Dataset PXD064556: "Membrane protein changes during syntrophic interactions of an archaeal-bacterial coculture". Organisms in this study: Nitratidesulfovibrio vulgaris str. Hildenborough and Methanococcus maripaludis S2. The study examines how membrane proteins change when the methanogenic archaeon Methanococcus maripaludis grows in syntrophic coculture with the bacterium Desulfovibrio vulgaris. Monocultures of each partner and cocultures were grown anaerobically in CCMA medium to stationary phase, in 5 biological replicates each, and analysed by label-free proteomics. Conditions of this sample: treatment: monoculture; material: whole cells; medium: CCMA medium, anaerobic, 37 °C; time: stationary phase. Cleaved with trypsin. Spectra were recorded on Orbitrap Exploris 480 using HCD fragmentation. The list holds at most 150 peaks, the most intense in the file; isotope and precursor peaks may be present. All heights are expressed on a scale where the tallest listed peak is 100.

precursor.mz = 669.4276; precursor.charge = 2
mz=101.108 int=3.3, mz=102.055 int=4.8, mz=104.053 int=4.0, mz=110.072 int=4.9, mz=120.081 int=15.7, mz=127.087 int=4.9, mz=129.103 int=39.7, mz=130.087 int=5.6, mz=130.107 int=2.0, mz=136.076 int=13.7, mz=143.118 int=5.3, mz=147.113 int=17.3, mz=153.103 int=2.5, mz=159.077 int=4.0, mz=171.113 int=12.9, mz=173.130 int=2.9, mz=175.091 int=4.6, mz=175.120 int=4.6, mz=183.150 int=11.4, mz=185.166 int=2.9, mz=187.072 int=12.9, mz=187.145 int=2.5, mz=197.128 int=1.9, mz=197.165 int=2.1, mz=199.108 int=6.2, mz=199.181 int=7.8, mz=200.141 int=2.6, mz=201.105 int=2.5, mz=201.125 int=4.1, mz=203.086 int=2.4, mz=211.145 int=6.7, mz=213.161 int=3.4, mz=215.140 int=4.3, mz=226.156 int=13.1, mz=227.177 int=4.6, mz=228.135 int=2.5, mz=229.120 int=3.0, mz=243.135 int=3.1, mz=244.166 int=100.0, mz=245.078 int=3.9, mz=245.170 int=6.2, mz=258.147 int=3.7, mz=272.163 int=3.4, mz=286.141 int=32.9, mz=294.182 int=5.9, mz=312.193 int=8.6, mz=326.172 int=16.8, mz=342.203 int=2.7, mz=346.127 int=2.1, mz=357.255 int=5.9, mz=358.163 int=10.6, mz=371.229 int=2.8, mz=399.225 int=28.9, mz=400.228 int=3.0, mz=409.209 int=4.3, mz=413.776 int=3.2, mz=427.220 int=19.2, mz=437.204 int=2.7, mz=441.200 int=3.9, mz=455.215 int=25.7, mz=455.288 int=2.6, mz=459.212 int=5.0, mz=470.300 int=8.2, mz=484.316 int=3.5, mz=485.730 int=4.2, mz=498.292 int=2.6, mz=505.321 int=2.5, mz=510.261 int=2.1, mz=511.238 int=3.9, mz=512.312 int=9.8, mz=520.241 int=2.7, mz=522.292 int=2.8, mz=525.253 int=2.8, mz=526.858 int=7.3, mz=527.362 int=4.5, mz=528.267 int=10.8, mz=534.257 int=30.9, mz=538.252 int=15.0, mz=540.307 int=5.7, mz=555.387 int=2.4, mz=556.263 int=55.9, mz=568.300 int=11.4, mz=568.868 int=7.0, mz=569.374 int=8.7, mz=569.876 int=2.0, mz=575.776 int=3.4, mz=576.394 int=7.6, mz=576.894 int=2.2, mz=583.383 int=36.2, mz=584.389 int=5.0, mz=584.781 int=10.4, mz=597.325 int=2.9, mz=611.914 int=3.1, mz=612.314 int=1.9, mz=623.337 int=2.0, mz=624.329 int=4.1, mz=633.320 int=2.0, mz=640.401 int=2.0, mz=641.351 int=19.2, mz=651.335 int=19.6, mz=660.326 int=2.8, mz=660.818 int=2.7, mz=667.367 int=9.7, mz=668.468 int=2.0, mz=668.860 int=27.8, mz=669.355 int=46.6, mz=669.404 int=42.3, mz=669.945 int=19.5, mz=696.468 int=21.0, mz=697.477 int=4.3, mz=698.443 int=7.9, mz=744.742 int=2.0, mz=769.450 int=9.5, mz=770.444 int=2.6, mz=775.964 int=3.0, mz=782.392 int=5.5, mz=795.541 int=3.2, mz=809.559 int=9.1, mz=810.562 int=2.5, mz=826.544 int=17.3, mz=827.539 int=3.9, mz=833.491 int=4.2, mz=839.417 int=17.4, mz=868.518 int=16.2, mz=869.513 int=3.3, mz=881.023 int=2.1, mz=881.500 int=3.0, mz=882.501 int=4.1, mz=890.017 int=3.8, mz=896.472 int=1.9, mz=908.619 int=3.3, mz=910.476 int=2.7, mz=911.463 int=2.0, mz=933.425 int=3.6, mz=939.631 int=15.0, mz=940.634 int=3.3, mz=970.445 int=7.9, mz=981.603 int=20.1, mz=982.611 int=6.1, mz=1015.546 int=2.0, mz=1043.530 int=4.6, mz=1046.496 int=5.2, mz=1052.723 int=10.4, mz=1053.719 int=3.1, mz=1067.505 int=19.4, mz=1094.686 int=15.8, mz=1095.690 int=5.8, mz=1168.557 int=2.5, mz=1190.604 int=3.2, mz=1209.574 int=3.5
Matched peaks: 147.11 y1 +K, 244.17 y2 +P, 357.26 y3 +I, 698.44 y6 +EVL, 826.54 y7 +K, 413.78 y7++, 939.63 y8 +I, 1052.72 y9 +L, 526.86 y9++, 576.39 y10++ +V, 611.91 y11++ +A, 187.07 b2 +DA, 286.14 b3 +V, 399.23 b4 +L, 512.31 b5 +I, 640.40 b6 +K, 769.45 b7 +E, 868.52 b8 +V, 981.60 b9 +L, 1094.69 b10 +I, 129.10 y1-H2O, 130.09 y1-NH3, 226.16 y2-H2O, 312.19 b6-NH3++, 159.08 a2, 258.15 a3, 371.23 a4, 484.32 a5, 342.20 int(EVL), 455.29 int(EVLI), 470.30 int(IKEV), 101.11 imm. K, 102.06 imm. E, 130.11 y1-H2O 13C, 245.17 y2 13C, 400.23 b4 13C, 527.36 y9++ 13C, 576.89 y10++ 13C, 940.63 y8 13C, 982.61 b9 13C, 1053.72 y9 13C, 1095.69 b10 13C
Peptide: DAVLIKEVLIPK, near certain
Mods: none; Chemical formula: C63H112N14O17; Calculated mass: 1336.8330 Da; Precursor error: +5.7 ppm; Explained intensity: 36%; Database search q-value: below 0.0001; Protein: Chromosome partition protein Smc (smc1, Q6LXF4); Precursor neutral mass: 1336.841 Da; Residues whose order the peaks leave open: none